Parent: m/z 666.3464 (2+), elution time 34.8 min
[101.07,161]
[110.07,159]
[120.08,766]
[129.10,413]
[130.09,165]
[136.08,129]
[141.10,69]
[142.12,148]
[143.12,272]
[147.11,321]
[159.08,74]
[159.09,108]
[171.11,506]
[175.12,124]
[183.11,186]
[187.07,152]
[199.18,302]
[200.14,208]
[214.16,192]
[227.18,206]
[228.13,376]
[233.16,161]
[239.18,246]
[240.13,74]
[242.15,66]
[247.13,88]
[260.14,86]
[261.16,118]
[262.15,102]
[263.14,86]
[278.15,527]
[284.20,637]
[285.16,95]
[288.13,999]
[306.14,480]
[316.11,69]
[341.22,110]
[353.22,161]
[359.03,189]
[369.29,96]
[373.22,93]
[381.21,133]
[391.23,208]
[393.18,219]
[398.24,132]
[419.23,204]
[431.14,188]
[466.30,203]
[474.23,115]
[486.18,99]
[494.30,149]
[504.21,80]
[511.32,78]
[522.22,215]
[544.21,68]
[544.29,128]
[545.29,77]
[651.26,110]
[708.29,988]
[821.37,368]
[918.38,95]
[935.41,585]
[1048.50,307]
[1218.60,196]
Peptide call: IGLLNIGEEDMK
Estimated confidence: 99%
Chemical formula: C57H98N14O20S
Monoisotopic mass: 1330.6803 Da
Precursor error: -1.5 ppm
Cleavages seen: 11 of 11
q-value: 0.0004
Observed mass: 1330.678 Da
Residues the ladder does not order: none
Fragment matches: 129.10 y1-H2O, 130.09 y1-NH3, 143.12 a2, 147.11 y1, 159.08 internal GE-CO, 171.11 b2, 187.07 internal GE, 199.18 internal LL-CO, 200.14 internal LN-CO, 227.18 internal LL, 228.13 internal LN, 260.14 y2-H2O, 278.15 y2, 284.20 b3, 285.16 internal NIG, 316.11 internal GEE, 341.22 internal LLN, 393.18 y3, 398.24 internal GLLN, 431.14 internal GEED, 494.30 b5-NH3, 504.21 y4-H2O, 511.32 b5, 522.22 y4, 651.26 y5, 708.29 y6, 821.37 y7, 918.38 y8-NH3, 935.41 y8, 1048.50 y9, 1218.60 y11

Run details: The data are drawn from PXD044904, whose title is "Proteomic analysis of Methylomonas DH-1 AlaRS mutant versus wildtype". Sample species: Methylomonas sp. Conditions of this sample: strain: DH-1; material: cells; medium: nitrate mineral salts medium with 20% methane. Cleavage enzyme: trypsin. Instrument used: Q Exactive Plus. Fragmentation used: HCD.